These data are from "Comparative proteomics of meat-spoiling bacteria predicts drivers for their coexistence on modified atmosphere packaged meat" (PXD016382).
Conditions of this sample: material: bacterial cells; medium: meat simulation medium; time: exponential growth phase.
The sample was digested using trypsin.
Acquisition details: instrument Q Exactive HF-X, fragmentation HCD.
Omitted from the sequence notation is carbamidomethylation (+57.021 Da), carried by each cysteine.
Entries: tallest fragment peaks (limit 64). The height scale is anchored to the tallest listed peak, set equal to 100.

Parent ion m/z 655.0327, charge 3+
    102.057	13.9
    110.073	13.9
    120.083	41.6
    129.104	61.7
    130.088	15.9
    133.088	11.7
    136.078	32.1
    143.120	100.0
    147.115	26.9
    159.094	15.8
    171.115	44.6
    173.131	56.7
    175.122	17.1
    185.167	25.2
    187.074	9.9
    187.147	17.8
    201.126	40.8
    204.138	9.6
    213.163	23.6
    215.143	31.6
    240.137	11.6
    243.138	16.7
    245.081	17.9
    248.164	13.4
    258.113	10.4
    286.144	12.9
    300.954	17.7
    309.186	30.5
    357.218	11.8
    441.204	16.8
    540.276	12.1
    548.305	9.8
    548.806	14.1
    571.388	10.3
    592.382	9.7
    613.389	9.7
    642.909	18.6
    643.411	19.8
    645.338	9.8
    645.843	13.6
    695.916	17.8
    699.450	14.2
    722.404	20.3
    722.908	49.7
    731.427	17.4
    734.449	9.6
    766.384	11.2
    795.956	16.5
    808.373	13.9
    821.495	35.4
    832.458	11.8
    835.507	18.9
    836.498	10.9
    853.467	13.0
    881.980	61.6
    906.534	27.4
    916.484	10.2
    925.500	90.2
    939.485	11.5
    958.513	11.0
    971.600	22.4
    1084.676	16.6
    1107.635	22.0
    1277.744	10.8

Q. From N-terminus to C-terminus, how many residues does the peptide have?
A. 19 residues in total.

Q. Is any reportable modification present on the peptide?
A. Negative.

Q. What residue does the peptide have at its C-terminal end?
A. Lysine [K].

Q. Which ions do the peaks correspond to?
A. y1 +K 147.12 | y10 1107.64 | y12 +AV 1277.74 | y13++ +L 695.92 | y14++ +A 731.43 | y15++ +E 795.96 | y16++ +D 853.47 | y17++ +G 881.98 | y18++ +S 925.50 | b2 +LS 201.13 | y1-H2O 129.10 | y1-NH3 130.09 | y18-H2O++ 916.48 | b3-H2O 240.14 | a2 173.13 | internal VAD 286.14 | imm E 102.06 | imm Y 136.08

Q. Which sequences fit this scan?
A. LSGDEALAVADKVYQAGKK [99%]

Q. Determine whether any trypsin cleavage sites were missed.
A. The chain stayed uncut after K12 and K18, which makes 2.

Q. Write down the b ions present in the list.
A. b2.

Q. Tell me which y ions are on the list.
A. y1, y10, y12, y13, y14, y15, y16, y17 and y18.